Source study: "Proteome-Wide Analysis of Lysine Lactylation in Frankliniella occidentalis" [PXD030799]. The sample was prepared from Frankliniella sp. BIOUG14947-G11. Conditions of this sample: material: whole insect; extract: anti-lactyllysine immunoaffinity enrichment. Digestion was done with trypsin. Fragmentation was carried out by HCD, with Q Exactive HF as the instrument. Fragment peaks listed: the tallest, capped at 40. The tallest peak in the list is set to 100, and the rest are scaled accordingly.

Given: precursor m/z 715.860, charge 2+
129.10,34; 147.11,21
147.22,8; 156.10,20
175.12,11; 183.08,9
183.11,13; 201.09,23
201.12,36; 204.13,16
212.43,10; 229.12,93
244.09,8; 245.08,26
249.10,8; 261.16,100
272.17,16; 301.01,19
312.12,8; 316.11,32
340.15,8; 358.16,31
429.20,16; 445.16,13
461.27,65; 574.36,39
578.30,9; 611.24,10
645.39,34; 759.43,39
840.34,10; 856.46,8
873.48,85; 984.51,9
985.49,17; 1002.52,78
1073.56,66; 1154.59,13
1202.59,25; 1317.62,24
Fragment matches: 261.16 y3, 229.12 b2, 873.48 y8, 1002.52 y9, 1073.56 y10, 461.27 y4, 574.36 y5, 759.43 y7, 201.12 a2, 645.39 y6, 129.10 y1-H2O, 316.11 int DEA, 358.16 b3, 245.08 int DE, 1202.59 y11, 1317.62 y12, 201.09 int EA, 147.11 y1, 985.49 y9-NH3, 429.20 b4, 204.13 y2, 445.16 int DEAE, 840.34 b8-NH3, 183.08 int EA-H2O, 984.51 y9-H2O, 244.09 int EN, 340.15 b3-H2O
Best candidate: LDEAENNALK[Lactyl]GGK (probable)
Modifications: lactylation on K10
Explained intensity: 86%
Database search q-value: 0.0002
Order taken from the database: none